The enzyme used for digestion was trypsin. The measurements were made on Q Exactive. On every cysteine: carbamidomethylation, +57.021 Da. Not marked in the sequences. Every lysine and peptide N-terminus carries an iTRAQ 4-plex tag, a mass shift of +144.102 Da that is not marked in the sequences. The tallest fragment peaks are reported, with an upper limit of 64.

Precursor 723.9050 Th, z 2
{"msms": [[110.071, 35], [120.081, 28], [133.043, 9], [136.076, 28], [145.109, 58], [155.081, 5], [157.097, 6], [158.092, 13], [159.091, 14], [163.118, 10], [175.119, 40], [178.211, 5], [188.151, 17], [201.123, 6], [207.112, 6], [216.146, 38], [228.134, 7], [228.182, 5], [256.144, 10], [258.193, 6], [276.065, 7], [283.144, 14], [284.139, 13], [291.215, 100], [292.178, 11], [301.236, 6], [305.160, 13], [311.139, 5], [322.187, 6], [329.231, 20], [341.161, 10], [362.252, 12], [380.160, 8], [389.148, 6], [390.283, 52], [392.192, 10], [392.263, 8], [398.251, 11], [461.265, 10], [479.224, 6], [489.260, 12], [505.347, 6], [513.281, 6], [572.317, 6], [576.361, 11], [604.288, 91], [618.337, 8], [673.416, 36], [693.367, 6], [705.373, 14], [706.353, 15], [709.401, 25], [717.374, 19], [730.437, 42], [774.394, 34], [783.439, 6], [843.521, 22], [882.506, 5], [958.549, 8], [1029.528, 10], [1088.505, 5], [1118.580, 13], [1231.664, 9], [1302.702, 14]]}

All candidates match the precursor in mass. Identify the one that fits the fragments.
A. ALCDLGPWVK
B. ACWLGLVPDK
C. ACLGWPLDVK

Candidate A: ALCDLGPWVK.

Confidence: 99%
Peak identities: 291.215 = y1, 390.283 = y2, 576.361 = y3, 673.416 = y4, 730.437 = y5, 843.521 = y6, 958.549 = y7, 1118.580 = y8, 1231.664 = y9, 216.146 = b1, 329.231 = b2, 489.260 = b3, 604.288 = b4, 717.374 = b5, 774.394 = b6, 188.151 = a1, 301.236 = a2, 461.265 = a3, 155.081 = internal GP, 256.144 = internal PW-CO, 276.065 = internal CD, 284.139 = internal PW, 341.161 = internal GPW, 389.148 = internal LCD, 133.043 = imm C(cam), 159.091 = imm W, 145.109 = cleaved tag